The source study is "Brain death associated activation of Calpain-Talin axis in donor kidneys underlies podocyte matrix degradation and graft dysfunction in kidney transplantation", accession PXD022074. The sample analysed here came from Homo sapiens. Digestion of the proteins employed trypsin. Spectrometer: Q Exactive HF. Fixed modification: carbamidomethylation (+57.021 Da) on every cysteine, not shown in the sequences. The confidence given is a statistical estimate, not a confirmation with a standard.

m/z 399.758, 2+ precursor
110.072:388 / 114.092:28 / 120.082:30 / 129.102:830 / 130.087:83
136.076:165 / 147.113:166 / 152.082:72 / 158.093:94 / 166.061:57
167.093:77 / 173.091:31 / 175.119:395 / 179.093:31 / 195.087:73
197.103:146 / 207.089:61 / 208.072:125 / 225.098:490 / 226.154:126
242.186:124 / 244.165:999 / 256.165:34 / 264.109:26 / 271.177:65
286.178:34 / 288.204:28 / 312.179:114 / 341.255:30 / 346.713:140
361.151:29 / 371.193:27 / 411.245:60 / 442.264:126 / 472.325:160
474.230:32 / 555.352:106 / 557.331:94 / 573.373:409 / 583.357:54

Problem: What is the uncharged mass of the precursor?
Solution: 797.501 Da, where the mass equals 2 times (m/z − 1.00728).

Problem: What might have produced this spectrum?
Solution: IKVVDPK
Match confidence: 0.95

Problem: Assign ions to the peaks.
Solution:
  244.165 y2+
  129.102 y1-H2O+
  147.113 y1+
  442.264 internal KVVD
  226.154 y2-H2O+
  242.186 b2+
  555.352 b5+
  557.331 y5+
  130.087 y1-NH3+
  341.255 b3+

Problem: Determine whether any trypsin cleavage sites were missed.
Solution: 1 left uncut: after K2.

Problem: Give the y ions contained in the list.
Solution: y1, y2 and y5.